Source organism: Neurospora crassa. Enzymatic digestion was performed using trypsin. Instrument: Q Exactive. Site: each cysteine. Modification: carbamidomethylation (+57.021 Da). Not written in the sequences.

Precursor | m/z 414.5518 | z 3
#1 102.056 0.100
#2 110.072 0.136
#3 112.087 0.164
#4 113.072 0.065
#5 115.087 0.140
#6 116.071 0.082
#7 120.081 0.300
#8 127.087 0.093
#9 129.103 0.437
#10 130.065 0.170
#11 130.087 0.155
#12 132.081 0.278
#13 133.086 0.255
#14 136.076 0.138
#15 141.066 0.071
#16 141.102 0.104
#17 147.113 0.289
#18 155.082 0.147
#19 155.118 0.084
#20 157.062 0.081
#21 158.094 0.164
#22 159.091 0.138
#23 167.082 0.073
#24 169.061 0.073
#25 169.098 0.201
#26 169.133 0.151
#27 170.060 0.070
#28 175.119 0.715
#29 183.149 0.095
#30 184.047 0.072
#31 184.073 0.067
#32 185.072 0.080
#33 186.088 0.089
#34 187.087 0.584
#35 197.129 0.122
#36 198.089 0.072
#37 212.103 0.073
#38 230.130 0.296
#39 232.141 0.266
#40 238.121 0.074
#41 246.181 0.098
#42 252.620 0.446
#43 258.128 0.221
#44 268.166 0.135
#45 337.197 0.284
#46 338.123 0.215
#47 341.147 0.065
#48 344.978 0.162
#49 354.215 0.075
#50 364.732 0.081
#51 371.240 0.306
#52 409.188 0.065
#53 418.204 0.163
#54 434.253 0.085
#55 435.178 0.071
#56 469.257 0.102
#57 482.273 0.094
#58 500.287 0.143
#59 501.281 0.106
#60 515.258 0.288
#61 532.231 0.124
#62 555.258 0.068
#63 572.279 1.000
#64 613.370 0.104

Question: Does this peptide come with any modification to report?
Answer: Yes. Modification(s): phosphorylation on T2.

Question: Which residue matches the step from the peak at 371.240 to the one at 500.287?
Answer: The residue mass of glutamate (E) is 129.043, which matches the gap of 129.047.

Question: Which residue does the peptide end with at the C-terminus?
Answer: R, that is, arginine.

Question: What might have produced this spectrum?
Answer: RT(+79.97)PPPIEPVR
Chance of being right: 99%

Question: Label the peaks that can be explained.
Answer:
102.056: immonium E
112.087: immonium R-NH3
158.094: y(1)-NH3
175.119: y(1)
337.197: b(3)-H3PO4
338.123: b(2)
354.215: y(3)-NH3
371.240: y(3)
434.253: b(4)-H3PO4
435.178: b(3)
482.273: y(4)-H2O
500.287: y(4)
532.231: b(4)
613.370: y(5)